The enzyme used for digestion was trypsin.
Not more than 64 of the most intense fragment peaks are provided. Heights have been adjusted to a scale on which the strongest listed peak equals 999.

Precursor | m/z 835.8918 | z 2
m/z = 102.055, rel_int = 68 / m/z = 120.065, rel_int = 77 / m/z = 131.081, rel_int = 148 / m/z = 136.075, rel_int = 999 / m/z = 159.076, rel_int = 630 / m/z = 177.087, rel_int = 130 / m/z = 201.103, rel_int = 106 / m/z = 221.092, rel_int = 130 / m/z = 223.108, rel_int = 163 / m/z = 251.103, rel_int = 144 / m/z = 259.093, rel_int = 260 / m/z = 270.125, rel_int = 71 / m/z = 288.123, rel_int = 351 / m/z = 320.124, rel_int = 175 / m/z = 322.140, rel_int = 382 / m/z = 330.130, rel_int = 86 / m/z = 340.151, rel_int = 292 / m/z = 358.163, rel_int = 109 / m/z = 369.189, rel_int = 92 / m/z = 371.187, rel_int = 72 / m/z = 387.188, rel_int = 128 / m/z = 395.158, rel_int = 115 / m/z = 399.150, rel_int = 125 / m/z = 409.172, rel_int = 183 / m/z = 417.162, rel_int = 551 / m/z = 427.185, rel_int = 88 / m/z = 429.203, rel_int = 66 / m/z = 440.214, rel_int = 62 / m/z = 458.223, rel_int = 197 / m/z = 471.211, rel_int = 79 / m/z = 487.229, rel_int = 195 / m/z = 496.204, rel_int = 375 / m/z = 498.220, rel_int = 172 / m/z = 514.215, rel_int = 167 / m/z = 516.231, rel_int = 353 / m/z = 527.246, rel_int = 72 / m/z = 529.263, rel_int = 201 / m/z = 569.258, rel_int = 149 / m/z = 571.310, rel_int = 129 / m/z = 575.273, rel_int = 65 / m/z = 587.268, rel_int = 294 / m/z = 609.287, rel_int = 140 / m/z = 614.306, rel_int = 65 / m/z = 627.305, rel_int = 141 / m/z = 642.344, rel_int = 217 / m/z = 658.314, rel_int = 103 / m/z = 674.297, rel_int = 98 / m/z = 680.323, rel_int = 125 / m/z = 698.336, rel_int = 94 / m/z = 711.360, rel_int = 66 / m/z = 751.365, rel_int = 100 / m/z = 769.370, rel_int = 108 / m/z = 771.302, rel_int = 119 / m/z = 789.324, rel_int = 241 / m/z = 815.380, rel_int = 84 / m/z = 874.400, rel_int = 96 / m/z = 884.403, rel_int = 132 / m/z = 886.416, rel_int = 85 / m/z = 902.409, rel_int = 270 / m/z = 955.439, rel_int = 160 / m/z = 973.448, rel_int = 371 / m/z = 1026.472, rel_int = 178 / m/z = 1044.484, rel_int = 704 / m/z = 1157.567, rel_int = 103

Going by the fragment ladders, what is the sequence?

Taking the precursor at m/z 835.8918 with its charge of 2+, we get a neutral mass of 1669.769 Da.

Reading from the C-terminal end, the y series starts at water plus a proton (19.018):
y1 120.065: +101.047 = T
y2 177.087: +57.022 = G
y3 340.151: +163.064 = Y
y4 427.185: +87.034 = S
y5 514.215: +87.030 = S
y6 627.305: +113.090 = L/I
y7 698.336: +71.031 = A
y8 769.370: +71.034 = A
Spacing between the final y ion and MH+: 901.41 = an unresolved gap

Take a proton (1.007) as the start and read the b series from the N-terminus:
b2 159.076: +158.069 = a mass that would fit A + S, or G + T
b3 288.123: +129.047 = E
b4 417.162: +129.039 = E
b5 516.231: +99.069 = V
b6 587.268: +71.037 = A
b7 674.297: +87.029 = S
b8 789.324: +115.027 = D
b9 902.409: +113.085 = L/I
b10 973.448: +71.039 = A
b11 1044.484: +71.036 = A
b12 1157.567: +113.083 = L/I

The steps fix <gap 158.069>EEVASDLAALSSYGT, where a mass stands for residues that they leave open. Read L as L or I.

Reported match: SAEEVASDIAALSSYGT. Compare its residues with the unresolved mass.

SA accounts for the 158.069 gap (calc. 158.069).
Its calculated mass is 1669.768 Da, and the precursor gives 1669.769.

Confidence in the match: 0.99
Marked peaks: 120.065 -> y1+, 177.087 -> y2+, 340.151 -> y3+, 427.185 -> y4+, 514.215 -> y5+, 627.305 -> y6+, 698.336 -> y7+, 769.370 -> y8+, 159.076 -> b2+, 288.123 -> b3+, 417.162 -> b4+, 516.231 -> b5+, 587.268 -> b6+, 674.297 -> b7+, 789.324 -> b8+, 902.409 -> b9+, 973.448 -> b10+, 1044.484 -> b11+, 1157.567 -> b12+, 102.055 -> y1-H2O+, 322.140 -> y3-H2O+, 409.172 -> y4-H2O+, 496.204 -> y5-H2O+, 609.287 -> y6-H2O+, 680.323 -> y7-H2O+, 751.365 -> y8-H2O+, 399.150 -> b4-H2O+, 498.220 -> b5-H2O+, 569.258 -> b6-H2O+, 884.403 -> b9-H2O+, 955.439 -> b10-H2O+, 1026.472 -> b11-H2O+, 131.081 -> a2+, 221.092 -> int YG, 223.108 -> int SY-CO, 251.103 -> int SY, 259.093 -> int EE, 330.130 -> int AEE, 358.163 -> int EEV, 387.188 -> int EVAS, 395.158 -> int SSYG, 136.075 -> Y immonium